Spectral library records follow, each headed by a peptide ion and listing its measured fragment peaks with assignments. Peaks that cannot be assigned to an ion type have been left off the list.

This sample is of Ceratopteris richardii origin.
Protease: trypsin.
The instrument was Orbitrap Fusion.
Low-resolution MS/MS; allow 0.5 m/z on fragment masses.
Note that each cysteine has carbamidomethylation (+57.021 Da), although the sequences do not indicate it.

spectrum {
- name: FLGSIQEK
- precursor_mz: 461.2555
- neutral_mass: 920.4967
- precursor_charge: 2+
mz:233.17 i:33 ion:a2
mz:261.07 i:26 ion:b2
mz:405.25 i:2 ion:b4
mz:452.18 i:16 ion:parent-H2O²⁺
mz:517.26 i:3 ion:y4
mz:518.29 i:4 ion:b5
mz:604.32 i:3 ion:y5
mz:646.47 i:6 ion:b6
mz:661.31 i:100 ion:y6
mz:662.28 i:34 ion:y6 M+1
mz:774.33 i:3 ion:y7
}
Confidence: almost certain, 99%

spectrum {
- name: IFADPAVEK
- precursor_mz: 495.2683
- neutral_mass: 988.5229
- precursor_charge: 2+
mz:233.22 i:24 ion:a2
mz:261.08 i:29 ion:b2
mz:332.12 i:5 ion:b3
mz:438.65 i:5 ion:y8²⁺
mz:447.27 i:6 ion:b4
mz:543.31 i:14 ion:y5
mz:544.25 i:3 ion:b5
mz:658.28 i:9 ion:y6
mz:659.29 i:3 ion:y6 M+1
mz:711.35 i:2 ion:y7-H2O
mz:714.26 i:3 ion:b7
mz:729.35 i:100 ion:y7
mz:730.30 i:34 ion:y7 M+1
mz:876.44 i:12 ion:y8
mz:877.39 i:6 ion:y8 M+1
}
Confidence: almost certain, 99%

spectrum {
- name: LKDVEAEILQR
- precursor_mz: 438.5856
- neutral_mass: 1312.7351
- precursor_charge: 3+
mz:174.99 i:3 ion:y1
mz:208.61 i:4 ion:y3²⁺
mz:265.17 i:12 ion:y4²⁺
mz:303.10 i:22 ion:y2
mz:328.64 i:7 ion:b6²⁺
mz:365.18 i:7 ion:y6²⁺
mz:393.14 i:17 ion:b7²⁺
mz:416.14 i:46 ion:y3
mz:417.18 i:11 ion:y3 M+1
mz:429.35 i:100 ion:y7²⁺
mz:449.76 i:11 ion:b8²⁺
mz:506.21 i:14 ion:b9²⁺
mz:529.22 i:21 ion:y4
mz:530.21 i:6 ion:y4 M+1
mz:570.23 i:6 ion:b10²⁺
mz:585.15 i:7 ion:b5
mz:600.83 i:3 ion:y10²⁺
mz:656.17 i:6 ion:b6
mz:658.19 i:5 ion:y5
mz:785.22 i:20 ion:b7
mz:786.16 i:8 ion:b7 M+1
mz:898.24 i:7 ion:b8
mz:899.19 i:3 ion:b8 M+1
}
Confidence: almost certain, 99%